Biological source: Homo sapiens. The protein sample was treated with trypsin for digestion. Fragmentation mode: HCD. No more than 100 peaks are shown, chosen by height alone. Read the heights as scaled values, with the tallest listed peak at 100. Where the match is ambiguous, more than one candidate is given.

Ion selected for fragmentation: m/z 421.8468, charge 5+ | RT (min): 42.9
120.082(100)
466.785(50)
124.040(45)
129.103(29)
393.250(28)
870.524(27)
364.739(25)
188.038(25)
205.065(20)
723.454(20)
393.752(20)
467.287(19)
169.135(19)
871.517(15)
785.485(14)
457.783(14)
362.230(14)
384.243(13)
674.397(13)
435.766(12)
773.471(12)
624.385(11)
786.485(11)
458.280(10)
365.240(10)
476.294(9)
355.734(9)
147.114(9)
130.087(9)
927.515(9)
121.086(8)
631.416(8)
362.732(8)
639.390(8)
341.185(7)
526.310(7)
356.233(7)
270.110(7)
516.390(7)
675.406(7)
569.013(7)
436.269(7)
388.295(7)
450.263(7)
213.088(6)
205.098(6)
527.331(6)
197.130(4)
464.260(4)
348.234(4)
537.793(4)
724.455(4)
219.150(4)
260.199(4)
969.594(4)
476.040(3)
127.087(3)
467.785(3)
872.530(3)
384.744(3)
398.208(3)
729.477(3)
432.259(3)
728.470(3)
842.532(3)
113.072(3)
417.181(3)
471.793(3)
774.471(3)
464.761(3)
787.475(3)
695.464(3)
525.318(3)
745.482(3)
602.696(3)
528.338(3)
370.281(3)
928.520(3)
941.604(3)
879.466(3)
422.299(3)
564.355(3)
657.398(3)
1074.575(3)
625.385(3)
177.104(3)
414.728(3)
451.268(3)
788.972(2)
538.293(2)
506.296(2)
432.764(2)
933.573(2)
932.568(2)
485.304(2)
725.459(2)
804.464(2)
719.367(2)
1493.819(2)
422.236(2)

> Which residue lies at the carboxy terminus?
Lysine, K.

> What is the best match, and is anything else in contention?
#1 GM[Oxidation]PVTARVVFVFGPDKKLK, 0.99

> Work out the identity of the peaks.
120.082 [Imm-F] | 121.086 [Imm-F isotope] | 129.103 [y1-H2O] | 130.087 [y1-NH3] | 147.114 [y1] | 169.135 [internal PV-CO] | 177.104 [internal FG-CO] | 197.130 [internal PV] | 205.065 [b2] | 205.098 [internal FG] | 213.088 [internal PD] | 260.199 [y2] | 270.110 [internal GPD] | 341.185 [internal PDK] | 355.734 [y6-H2O 2+] | 356.233 [y6-H2O 2+ isotope] | 364.739 [y6 2+] | 365.240 [y6 2+ isotope] | 370.281 [y3-H2O] | 384.243 [y7-H2O 2+] | 384.744 [y7-H2O 2+ isotope] | 388.295 [y3] | 393.250 [y7 2+] | 393.752 [y7 2+ isotope] | 398.208 [internal GPDK] | 414.728 [b8 2+] | 417.181 [internal FGPD] | 457.783 [y8-H2O 2+] | 458.280 [y8-H2O 2+ isotope] | 464.260 [b9 2+] | 464.761 [b9 2+ isotope] | 466.785 [y8 2+] | 467.287 [y8 2+ isotope] | 467.785 [y8 2+ 2nd isotope] | 516.390 [y4] | 525.318 [internal PVTAR] | 537.793 [b10 2+] | 538.293 [b10 2+ isotope] | 569.013 [y15 3+] | 624.385 [internal PVTARV] | 625.385 [internal PVTARV isotope] | 631.416 [y5] | 639.390 [y11 2+] | 728.470 [y6] | 785.485 [y7] | 786.485 [y7 isotope] | 927.515 [b9] | 928.520 [b9 isotope] | 932.568 [y8] | 933.573 [y8 isotope] | 1074.575 [b10]

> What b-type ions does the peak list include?
b2, b8, b9 and b10.

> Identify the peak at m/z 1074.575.
Assignment for m/z 1074.575: b10, i.e. the first 10 residues (GMPVTARVVF), charge 1+.

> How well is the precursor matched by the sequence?
The theoretical m/z is 421.8446, which gives an error of +5.2 ppm.

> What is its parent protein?
Peroxiredoxin-6 (PRDX6, P30041), residues 126 to 144.